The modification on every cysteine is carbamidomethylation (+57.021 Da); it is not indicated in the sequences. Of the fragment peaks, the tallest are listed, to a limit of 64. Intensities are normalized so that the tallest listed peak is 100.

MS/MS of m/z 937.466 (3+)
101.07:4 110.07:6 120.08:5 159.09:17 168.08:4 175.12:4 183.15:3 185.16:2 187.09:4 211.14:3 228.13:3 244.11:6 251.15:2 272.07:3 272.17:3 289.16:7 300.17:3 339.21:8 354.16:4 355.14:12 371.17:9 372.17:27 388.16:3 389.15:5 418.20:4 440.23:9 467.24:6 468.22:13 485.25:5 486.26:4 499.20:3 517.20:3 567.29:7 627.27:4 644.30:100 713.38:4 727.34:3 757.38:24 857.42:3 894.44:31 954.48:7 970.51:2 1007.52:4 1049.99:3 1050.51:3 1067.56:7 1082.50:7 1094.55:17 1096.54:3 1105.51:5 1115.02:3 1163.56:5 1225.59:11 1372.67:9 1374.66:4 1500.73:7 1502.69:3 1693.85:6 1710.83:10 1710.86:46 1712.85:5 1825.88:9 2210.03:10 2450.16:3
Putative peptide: QGWLVQCLDPLQFMSLHIPEENR
Posterior probability: 99%
PTMs: only the fixed ones
Formula: C125H192N34O36S2
Calculated monoisotopic mass: 2809.3680 Da
Explained intensity: 81%
Bonds covered: 16 of 22
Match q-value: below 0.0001
Species: Mus musculus
Neutral mass: 2809.376 Da
Order not fixed by the main ion series: Q1-W3, V5-Q6, C7-L8, P10-L11, P19-E20
Annotated peaks:
175.12  y1
289.16  y2
418.20  y3
644.30  y5
757.38  y6
894.44  y7
1007.52  y8
1094.55  y9
1225.59  y10
1372.67  y11
1500.73  y12
1710.86  y14
1825.88  y15
1049.99  y17++
1163.56  y19++
372.17  b3
485.25  b4
627.27  y5-NH3
1693.85  y14-NH3
2210.03  y18-NH3
1105.51  y18-NH3++
168.08  b2-H2O
354.16  b3-H2O
355.14  b3-NH3
467.24  b4-H2O
468.22  b4-NH3
567.29  b5-NH3
1082.50  b9-H2O
101.07  a1
183.15  PL-CO internal
211.14  PL internal
228.13  VQ internal
244.11  GW internal
251.15  LH internal
272.17  WL-CO internal
300.17  WL internal
388.16  VQC internal
389.15  CLD internal
517.20  QCLD internal
110.07  imm(H)
120.08  imm(F)
159.09  imm(W)

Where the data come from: Sample source (organism): Mus musculus. Sample details: material: heart. Enzyme used for proteolysis: trypsin. Instrument = Q Exactive.